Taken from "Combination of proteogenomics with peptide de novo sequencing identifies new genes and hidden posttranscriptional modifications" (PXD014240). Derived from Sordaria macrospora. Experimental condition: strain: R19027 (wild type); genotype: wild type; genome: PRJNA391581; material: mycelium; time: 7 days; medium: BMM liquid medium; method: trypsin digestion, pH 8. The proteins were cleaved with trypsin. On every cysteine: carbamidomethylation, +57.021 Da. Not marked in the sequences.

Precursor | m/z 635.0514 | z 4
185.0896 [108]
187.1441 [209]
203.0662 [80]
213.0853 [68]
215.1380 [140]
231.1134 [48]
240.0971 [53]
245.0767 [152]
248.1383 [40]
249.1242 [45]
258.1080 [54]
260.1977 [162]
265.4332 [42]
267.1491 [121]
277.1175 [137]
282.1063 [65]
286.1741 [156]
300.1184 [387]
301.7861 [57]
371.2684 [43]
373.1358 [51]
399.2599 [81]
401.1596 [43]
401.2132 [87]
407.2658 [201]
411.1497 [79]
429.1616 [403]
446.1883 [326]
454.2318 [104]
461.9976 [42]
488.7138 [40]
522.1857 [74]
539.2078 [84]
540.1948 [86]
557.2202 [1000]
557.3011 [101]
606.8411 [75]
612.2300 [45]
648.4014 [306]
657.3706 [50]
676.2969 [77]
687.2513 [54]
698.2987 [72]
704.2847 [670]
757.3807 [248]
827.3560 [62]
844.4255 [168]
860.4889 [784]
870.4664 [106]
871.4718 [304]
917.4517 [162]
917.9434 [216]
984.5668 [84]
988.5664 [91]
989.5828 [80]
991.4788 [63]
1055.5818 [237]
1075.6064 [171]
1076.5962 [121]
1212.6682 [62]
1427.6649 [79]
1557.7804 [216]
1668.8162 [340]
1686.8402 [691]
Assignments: {"557.22": "b5", "860.49": "y7", "1686.84": "y14", "704.28": "b6", "429.16": "b4", "300.12": "b3", "1668.82": "y14-18", "648.40": "y5", "1557.78": "y13", "407.27": "y3", "1075.61": "y9", "260.20": "y2", "917.45": "y15^2", "245.08": "internal-DE", "277.12": "internal-FE", "185.09": "b2", "454.23": "internal-PDIQ", "988.57": "y8", "540.19": "b5-17", "539.21": "b5-18", "203.07": "internal-SD", "411.15": "b4-18", "676.30": "a6", "606.84": "y10^2", "213.09": "internal-PD", "282.11": "b3-18", "1212.67": "y10", "687.25": "b6-17", "258.11": "internal-EQ", "240.10": "internal-EQ-18", "373.14": "internal-DEQ", "657.37": "y11^2", "249.12": "internal-FE-28"}
Interpretation: PSDEQFFEDETHSKPDIQFLK [high, 99%]
Formula: C114H165N27O39
Calculated mass: 2536.1758 Da
Mass error: +0.3 ppm
Protein match: Serine/threonine-protein phosphatase (SMACR_02648, A0A8S9A841)
Position in protein: 65-85